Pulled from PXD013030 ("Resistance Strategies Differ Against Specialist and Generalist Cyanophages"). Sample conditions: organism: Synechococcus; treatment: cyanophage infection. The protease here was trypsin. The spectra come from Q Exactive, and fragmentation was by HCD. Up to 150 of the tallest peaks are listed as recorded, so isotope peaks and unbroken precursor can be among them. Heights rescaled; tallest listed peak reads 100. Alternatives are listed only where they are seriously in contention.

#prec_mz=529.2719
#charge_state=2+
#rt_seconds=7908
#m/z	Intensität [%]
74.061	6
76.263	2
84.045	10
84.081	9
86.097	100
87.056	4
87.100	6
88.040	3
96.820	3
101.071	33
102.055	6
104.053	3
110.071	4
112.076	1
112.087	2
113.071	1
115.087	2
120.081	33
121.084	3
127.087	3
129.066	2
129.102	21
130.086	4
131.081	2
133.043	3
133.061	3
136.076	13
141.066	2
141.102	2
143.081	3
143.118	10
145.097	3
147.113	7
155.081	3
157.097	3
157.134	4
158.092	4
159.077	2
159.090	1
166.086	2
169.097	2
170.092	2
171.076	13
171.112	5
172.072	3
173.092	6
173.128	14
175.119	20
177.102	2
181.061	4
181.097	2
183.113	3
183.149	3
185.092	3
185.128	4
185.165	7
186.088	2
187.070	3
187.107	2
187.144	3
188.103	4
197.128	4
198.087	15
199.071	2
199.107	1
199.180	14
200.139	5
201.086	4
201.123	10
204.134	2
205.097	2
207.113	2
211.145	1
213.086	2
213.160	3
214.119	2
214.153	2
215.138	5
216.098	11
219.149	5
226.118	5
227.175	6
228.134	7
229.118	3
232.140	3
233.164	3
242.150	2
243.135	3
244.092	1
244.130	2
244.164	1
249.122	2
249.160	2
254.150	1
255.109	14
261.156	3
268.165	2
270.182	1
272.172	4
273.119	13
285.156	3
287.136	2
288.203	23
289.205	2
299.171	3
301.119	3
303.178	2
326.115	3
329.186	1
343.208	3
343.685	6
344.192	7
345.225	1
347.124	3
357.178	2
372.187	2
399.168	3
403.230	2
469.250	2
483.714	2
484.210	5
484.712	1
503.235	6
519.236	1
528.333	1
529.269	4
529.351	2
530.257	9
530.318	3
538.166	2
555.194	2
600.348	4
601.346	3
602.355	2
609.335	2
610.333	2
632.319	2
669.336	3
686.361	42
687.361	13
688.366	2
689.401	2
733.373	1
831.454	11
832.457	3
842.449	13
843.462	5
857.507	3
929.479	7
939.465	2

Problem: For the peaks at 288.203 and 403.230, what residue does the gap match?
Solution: Observed difference: 115.027. Matching residue: aspartate (D). Residue mass: 115.027.

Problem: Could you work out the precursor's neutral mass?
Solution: Neutral mass = 2 × (m/z − 1.00728) = 1056.529 Da.

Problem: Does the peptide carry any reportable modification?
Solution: Reportable modification: yes; carbamidomethylation on the N-terminus.

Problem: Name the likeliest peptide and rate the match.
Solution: [Carbamidomethyl]-ASGVPWDLR (85%)

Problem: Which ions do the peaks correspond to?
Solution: 175.12 y1 +R, 288.20 y2 +L, 403.23 y3 +D, 686.36 y5 +PW, 343.69 y5²⁺, 842.45 y7 +GV, 929.48 y8 +S, 129.07 b1 +[Carbamidomethyl]-A, 216.10 b2 +S, 273.12 b3 +G, 372.19 b4 +V, 158.09 y1-NH3, 669.34 y5-NH3, 198.09 b2-H2O, 255.11 b3-H2O, 101.07 a1, 188.10 a2, 344.19 a4, 129.10 int GV-CO, 157.10 int GV, 197.13 int VP, 201.12 int DL-CO, 226.12 int SGV-H2O, 229.12 int DL, 244.13 int SGV, 254.15 int GVP, 399.17 int PWD, 86.10 imm L/I, 88.04 imm D, 112.09 imm R-NH3, 159.09 imm W, 87.10 imm L/I isotope, 289.21 y2 isotope, 687.36 y5 isotope, 688.37 y5 2nd isotope

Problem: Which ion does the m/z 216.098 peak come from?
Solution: m/z 216.098 is labelled b2, which refers to the first 2 residues (AS), charge 1+.